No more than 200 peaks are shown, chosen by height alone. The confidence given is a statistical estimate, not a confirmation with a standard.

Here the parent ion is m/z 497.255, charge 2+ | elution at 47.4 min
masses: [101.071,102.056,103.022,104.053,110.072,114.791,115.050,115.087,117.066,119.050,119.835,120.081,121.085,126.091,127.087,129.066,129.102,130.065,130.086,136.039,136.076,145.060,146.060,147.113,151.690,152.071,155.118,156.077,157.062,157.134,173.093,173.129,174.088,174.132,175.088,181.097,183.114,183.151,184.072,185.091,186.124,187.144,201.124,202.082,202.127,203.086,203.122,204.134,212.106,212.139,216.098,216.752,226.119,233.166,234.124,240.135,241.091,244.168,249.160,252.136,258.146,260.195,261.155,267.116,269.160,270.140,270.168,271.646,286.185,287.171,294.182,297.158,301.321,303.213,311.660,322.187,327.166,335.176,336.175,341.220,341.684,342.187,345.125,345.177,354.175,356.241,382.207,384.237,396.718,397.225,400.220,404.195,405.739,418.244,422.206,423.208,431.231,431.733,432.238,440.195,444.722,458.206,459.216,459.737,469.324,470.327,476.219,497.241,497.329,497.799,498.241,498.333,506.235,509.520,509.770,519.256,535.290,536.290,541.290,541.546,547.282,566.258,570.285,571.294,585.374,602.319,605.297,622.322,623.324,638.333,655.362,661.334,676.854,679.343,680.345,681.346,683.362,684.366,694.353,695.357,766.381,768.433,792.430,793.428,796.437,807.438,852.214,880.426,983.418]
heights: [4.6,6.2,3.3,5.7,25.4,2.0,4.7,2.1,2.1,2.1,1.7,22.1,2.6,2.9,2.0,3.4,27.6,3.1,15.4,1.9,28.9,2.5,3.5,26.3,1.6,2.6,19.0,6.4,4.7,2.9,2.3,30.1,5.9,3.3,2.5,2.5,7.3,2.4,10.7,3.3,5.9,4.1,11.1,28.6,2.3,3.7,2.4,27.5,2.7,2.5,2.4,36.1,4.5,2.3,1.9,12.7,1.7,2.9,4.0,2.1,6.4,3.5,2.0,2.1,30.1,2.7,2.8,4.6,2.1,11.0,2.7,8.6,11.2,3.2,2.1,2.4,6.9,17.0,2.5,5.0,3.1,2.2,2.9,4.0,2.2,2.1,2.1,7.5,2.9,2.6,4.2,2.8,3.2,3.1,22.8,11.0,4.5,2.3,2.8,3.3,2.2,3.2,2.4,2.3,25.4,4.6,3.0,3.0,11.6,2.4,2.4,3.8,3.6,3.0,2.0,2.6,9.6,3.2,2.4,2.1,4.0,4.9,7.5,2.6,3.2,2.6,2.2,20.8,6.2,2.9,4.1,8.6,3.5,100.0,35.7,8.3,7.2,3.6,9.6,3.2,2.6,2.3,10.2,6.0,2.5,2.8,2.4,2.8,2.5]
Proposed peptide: GGSLGSLSMGK
Confidence: 0.99
Mods: none | Theoretical neutral mass: 992.4961 Da | Share of listed intensity explained: 45% | Cleavages seen: 9 of 10 | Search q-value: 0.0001 | Taxon: Mus musculus | Measured neutral mass: 992.495 Da
Assignments:
| m/z | ion |
|---|---|
| 147.113 | y1 |
| 204.134 | y2 |
| 335.176 | y3 |
| 422.206 | y4 |
| 535.290 | y5 |
| 622.322 | y6 |
| 679.343 | y7 |
| 792.430 | y8 |
| 396.718 | y8 2+ |
| 115.050 | b2 |
| 202.082 | b3 |
| 459.216 | b6 |
| 129.102 | y1-H2O |
| 130.086 | y1-NH3 |
| 186.124 | y2-H2O |
| 404.195 | y4-H2O |
| 605.297 | y6-NH3 |
| 661.334 | y7-H2O |
| 431.231 | y9-H2O 2+ |
| 459.737 | y10-H2O 2+ |
| 184.072 | b3-H2O |
| 297.158 | b4-H2O |
| 354.175 | b5-H2O |
| 174.088 | a3 |
| 240.135 | GSL-H2O internal |
| 258.146 | GSL internal |
| 345.177 | SLGS internal |
| 104.053 | immonium M |
| 203.086 | b3 13C |
| 423.208 | y4 13C |
| 431.733 | y9-H2O 2+ 13C |
| 536.290 | y5 13C |
| 623.324 | y6 13C |
| 680.345 | y7 13C |
| 681.346 | y7 13C2 |
| 793.428 | y8 13C |

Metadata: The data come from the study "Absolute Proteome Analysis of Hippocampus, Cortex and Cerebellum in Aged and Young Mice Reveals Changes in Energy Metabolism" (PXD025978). The analysed material came from Mus musculus. Sample conditions: strain: C57BL/10J; extract: SDS lysate, MED FASP LysC and trypsin digest. Digestion: trypsin. Peptides were fragmented with HCD and the spectra were recorded on Q Exactive HF.